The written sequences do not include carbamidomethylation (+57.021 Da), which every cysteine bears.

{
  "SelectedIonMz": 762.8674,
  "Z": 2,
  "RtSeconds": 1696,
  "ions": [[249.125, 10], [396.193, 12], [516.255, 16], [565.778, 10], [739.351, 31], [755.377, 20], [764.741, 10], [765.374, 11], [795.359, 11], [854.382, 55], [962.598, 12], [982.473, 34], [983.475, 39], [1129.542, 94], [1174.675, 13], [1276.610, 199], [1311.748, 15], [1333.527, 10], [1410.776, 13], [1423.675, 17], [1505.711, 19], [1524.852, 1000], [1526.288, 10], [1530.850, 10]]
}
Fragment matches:
m/z 249.125: b2
m/z 396.193: b3
m/z 739.351: y5
m/z 854.382: y6
m/z 982.473: y7
m/z 983.475: y7 isotope
m/z 1129.542: y8
m/z 1276.610: y9
m/z 1423.675: y10
Possible sequences:
1. TFFFKDSQYWR (confident)
Mods: none; Formula: C75H97N17O18; Monoisotopic mass: 1523.7197 Da; Precursor error: +0.3 ppm; Source protein: Proteoglycan 4 (PRG4, Q92954); Protein's organism: Homo sapiens; Observed mass: 1523.720 Da; Order not shown by the fragments: S7-R11

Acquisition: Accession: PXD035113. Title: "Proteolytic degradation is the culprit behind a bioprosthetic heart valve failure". The sample comes from Homo sapiens. enzyme=trypsin. The instrument in this experiment was maXis.